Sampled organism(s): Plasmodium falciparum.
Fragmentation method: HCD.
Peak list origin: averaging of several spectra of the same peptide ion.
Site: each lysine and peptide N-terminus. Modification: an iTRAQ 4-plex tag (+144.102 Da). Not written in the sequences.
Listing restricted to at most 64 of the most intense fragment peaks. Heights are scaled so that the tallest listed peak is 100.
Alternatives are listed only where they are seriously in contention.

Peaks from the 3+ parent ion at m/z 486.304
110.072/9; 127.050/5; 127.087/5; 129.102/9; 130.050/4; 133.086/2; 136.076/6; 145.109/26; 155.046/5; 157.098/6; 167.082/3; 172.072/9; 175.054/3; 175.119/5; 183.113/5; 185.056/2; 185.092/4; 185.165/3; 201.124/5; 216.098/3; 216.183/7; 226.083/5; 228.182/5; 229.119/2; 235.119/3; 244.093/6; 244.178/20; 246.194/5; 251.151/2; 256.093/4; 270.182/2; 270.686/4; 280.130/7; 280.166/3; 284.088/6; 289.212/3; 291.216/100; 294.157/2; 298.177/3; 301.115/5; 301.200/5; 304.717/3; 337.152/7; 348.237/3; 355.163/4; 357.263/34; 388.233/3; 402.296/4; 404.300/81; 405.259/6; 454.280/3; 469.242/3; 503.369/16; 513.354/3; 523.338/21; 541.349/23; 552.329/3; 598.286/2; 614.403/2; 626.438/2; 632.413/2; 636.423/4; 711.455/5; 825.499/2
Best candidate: VLPSIGNEVLK (almost certain)
Modified residues: only the fixed ones; Monoisotopic mass: 1455.8904 Da; Matched intensity: 74%
Peak assignments:
110.072/9 "?"; 127.050/5 "?"; 127.087/5 "?"; 129.102/9 "?"; 130.050/4 "?"; 133.086/2 "?"; 136.076/6 "?"; 145.109/26 "intact tag"; 155.046/5 "?"; 157.098/6 "PS-CO internal"; 167.082/3 "PS-H2O internal"; 172.072/9 "GN internal"; 175.054/3 "?"; 175.119/5 "?"; 183.113/5 "SI-H2O internal"; 185.056/2 "?"; 185.092/4 "PS internal"; 185.165/3 "?"; 201.124/5 "SI internal"; 216.098/3 "NE-CO internal"; 216.183/7 "a1"; 226.083/5 "NE-H2O internal"; 228.182/5 "?"; 229.119/2 "EV internal"; 235.119/3 "?"; 244.093/6 "NE internal"; 244.178/20 "b1"; 246.194/5 "?"; 251.151/2 "?"; 256.093/4 "?"; 270.182/2 "?"; 270.686/4 "?"; 280.130/7 "?"; 280.166/3 "LPS-H2O internal"; 284.088/6 "?"; 289.212/3 "?"; 291.216/100 "y1"; 294.157/2 "?"; 298.177/3 "LPS internal"; 301.115/5 "GNE internal"; 301.200/5 "?"; 304.717/3 "?"; 337.152/7 "?"; 348.237/3 "?"; 355.163/4 "?"; 357.263/34 "b2"; 388.233/3 "?"; 402.296/4 "?"; 404.300/81 "y2"; 405.259/6 "?"; 454.280/3 "?"; 469.242/3 "PSIGN internal"; 503.369/16 "y3"; 513.354/3 "a4"; 523.338/21 "b4-H2O"; 541.349/23 "b4"; 552.329/3 "?"; 598.286/2 "PSIGNE internal"; 614.403/2 "y4-H2O"; 626.438/2 "?"; 632.413/2 "y4"; 636.423/4 "b5-H2O"; 711.455/5 "b6"; 825.499/2 "b7"